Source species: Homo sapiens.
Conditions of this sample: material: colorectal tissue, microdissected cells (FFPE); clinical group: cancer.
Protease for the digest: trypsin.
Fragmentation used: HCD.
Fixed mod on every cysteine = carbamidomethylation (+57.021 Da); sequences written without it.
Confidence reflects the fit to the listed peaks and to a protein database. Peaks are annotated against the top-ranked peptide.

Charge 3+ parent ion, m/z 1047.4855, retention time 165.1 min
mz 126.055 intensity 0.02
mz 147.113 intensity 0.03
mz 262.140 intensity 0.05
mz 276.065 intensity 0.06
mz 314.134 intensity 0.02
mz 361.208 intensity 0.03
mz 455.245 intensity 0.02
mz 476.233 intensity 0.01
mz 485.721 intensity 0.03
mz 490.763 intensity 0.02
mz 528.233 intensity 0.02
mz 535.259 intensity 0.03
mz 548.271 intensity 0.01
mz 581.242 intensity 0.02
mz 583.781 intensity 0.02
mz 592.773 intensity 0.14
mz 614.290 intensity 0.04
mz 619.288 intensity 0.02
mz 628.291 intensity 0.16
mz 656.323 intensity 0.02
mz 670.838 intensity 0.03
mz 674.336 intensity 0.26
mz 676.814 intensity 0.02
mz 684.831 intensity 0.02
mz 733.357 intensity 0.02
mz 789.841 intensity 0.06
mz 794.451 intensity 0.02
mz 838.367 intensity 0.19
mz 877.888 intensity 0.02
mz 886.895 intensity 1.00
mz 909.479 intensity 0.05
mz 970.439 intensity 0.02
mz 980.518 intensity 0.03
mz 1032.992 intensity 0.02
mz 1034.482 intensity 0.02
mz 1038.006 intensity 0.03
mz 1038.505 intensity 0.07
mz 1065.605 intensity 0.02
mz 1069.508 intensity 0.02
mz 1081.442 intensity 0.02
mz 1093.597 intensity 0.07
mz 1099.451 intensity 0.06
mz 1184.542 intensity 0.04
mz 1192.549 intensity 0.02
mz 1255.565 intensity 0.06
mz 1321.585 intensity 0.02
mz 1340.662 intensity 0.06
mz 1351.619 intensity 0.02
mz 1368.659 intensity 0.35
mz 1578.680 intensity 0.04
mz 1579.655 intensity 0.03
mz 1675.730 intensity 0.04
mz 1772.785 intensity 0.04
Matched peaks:
y1+ +K: 147.113
y2+ +D: 262.140
y3+ +V: 361.208
y4+ +D: 476.233
y6+ +PT: 674.336
y9+ +CTV: 1034.482
y11+ +SA: 1192.549
y12+ +E: 1321.585
y14+ +PC: 1578.680
y14++: 789.841
y15+ +P: 1675.730
y15++: 838.367
y16+ +P: 1772.785
y16++: 886.895
b2+ +CD: 276.065
b9+: 970.439
b9++: 485.721
b10+ +V: 1069.508
b10++: 535.259
b11+ +D: 1184.542
b11++: 592.773
b12+ +A: 1255.565
b12++: 628.291
b13+ +L: 1368.659
b13++: 684.831
b14++ +P: 733.357
y6-H2O+: 656.323
y16-H2O++: 877.888
b12-H2O++: 619.288
b13-NH3+: 1351.619
a13+: 1340.662
internal-PTD: 314.134
internal-PTDVD: 528.233
internal-PPPCE: 581.242
Ranking:
1) CDPDAARAIVDALPPPCESACTVPTDVDK (prob. 99%)
PTMs: only the fixed ones; Bonds covered: 16 of 28; Source protein: Inorganic pyrophosphatase (PPA1, Q15181); Location: 254-282; Protein's organism: Homo sapiens; Precursor neutral mass: 3139.435 Da; Order taken from the database: C1-D2, P3-I9, P16-C17, S19-A20, C21-V23, P24-T25